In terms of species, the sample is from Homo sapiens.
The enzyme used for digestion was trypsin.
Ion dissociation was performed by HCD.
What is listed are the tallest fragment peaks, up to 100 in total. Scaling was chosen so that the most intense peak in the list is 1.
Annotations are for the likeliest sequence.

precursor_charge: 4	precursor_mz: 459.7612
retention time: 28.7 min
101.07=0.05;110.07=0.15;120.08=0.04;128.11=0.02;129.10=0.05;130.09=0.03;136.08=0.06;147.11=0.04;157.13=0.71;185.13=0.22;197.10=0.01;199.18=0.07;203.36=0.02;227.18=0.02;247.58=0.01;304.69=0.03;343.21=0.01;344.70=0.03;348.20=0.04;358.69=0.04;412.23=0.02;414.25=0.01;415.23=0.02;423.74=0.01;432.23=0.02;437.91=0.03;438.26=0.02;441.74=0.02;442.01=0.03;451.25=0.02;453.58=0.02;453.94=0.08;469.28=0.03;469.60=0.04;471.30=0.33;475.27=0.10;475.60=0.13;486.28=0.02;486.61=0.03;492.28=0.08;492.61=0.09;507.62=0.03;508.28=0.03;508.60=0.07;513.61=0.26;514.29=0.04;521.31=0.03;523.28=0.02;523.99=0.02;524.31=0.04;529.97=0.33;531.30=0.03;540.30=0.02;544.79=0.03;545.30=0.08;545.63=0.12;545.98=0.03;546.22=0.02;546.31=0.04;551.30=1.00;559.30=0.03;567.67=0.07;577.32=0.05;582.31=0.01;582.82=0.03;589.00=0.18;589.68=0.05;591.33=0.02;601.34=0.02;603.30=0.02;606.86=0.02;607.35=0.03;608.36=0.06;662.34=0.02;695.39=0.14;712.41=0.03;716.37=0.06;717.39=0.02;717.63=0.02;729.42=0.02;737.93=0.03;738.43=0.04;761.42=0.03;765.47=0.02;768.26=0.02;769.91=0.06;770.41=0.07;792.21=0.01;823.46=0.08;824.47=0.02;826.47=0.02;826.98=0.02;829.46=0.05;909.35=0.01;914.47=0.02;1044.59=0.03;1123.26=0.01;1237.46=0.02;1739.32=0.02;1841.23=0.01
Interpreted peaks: 147.11 (y1); 471.30 (y4); 608.36 (y5); 304.69 (y5(2+)); 695.39 (y6); 348.20 (y6(2+)); 823.46 (y7); 412.23 (y7(2+)); 712.41 (y12(2+)); 475.27 (y12(3+)); 769.91 (y13(2+)); 513.61 (y13(3+)); 551.30 (y14(3+)); 589.00 (y15(3+)); 185.13 (b2); 716.37 (b6); 358.69 (b6(2+)); 540.30 (b14(3+)); 129.10 (y1-18); 130.09 (y1-17); 591.33 (y5-17); 441.74 (b8-18(2+)); 157.13 (a2); 101.07 (immonium Q); 110.07 (immonium H); 475.60 (y12(3+)+i); 770.41 (y13(2+)+i)
Rank 1: ALLDM(+15.99)RALLQSHPRAK
Confidence: 0.98
PTMs: oxidation on M5
Explained intensity: 60%
Backbone bonds with an ion: 11 of 15
Protein match: Carnitine O-acetyltransferase (CRAT, P43155)
Position in protein: 610-625
Species: Homo sapiens
Neutral mass: 1835.016 Da
Stretches of unproven order: M5-R6, A7-L9, P13-R14